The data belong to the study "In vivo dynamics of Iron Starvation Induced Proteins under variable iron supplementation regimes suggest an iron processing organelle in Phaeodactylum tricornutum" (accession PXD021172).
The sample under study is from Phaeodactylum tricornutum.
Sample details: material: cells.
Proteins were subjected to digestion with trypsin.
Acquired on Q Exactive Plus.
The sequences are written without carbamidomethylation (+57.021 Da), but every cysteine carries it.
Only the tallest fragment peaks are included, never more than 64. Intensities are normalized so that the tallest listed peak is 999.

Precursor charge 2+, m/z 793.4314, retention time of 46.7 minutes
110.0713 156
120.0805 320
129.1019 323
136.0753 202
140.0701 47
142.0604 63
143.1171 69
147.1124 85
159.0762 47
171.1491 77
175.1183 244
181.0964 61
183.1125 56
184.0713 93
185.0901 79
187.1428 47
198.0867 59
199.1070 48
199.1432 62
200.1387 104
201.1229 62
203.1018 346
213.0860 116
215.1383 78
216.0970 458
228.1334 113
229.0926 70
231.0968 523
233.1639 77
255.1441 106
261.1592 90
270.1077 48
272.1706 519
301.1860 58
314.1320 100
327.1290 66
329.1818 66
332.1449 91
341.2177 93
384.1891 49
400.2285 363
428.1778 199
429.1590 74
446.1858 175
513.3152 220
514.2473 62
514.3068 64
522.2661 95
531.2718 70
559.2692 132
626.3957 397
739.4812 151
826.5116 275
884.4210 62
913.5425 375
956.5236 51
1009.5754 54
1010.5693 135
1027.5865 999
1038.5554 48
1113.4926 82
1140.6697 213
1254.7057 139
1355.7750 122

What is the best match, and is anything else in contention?
TETNINSSILLQPR, 99%

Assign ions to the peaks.
y1 (175.12), internal SI-18 (183.11), internal TN-18 (198.09), internal NI-28 (200.14), internal SI (201.12), a2 (203.10), b2-18 (213.09), internal TN (216.10), internal NI (228.13), b2 (231.10), y2-17 (255.14), y2 (272.17), b3-18 (314.13), internal TNI (329.18), b3 (332.14), y3 (400.23), b4-18 (428.18), b4-17 (429.16), b4 (446.19), y4 (513.32), a5 (531.27), b5 (559.27), y5 (626.40), y6 (739.48), y7 (826.51), y8 (913.54), y9-18 (1009.58), y9 (1027.59), y10 (1140.67), y11 (1254.71)

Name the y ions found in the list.
y1, y2, y3, y4, y5, y6, y7, y8, y9, y10 and y11.